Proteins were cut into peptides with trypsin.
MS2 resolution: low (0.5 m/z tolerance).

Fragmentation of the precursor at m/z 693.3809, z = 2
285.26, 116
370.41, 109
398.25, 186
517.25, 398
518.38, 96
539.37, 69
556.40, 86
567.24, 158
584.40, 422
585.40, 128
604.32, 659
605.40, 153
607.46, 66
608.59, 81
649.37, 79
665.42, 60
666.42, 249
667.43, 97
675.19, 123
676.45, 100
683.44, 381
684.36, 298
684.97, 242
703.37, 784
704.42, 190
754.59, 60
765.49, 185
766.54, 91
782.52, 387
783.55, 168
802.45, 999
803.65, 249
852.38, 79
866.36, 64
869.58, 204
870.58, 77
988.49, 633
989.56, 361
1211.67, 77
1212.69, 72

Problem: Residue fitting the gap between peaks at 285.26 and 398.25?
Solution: Gap 112.99: leucine or isoleucine (L/I), residue mass 113.08.

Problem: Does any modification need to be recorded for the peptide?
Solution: None.

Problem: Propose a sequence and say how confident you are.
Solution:
1. GLNLWVVSDNIR (almost certain, 99%)

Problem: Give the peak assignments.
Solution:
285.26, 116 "b3"
370.41, 109 "?"
398.25, 186 "b4"
517.25, 398 "y4"
518.38, 96 "y4 13C"
539.37, 69 "?"
556.40, 86 "a5"
567.24, 158 "b5-17"
584.40, 422 "b5"
585.40, 128 "b5 13C"
604.32, 659 "y5"
605.40, 153 "y5 13C"
607.46, 66 "?"
608.59, 81 "y10^2"
649.37, 79 "?"
665.42, 60 "b6-18"
666.42, 249 "b6-17"
667.43, 97 "b6-17 13C"
675.19, 123 "?"
676.45, 100 "?"
683.44, 381 "b6"
684.36, 298 "?"
684.97, 242 "?"
703.37, 784 "y6"
704.42, 190 "y6 13C"
754.59, 60 "a7"
765.49, 185 "b7-17"
766.54, 91 "b7-17 13C"
782.52, 387 "b7"
783.55, 168 "b7 13C"
802.45, 999 "y7"
803.65, 249 "y7 13C"
852.38, 79 "b8-17"
866.36, 64 "?"
869.58, 204 "b8"
870.58, 77 "b8 13C"
988.49, 633 "y8"
989.56, 361 "y8 13C"
1211.67, 77 "b11"
1212.69, 72 "b11 13C"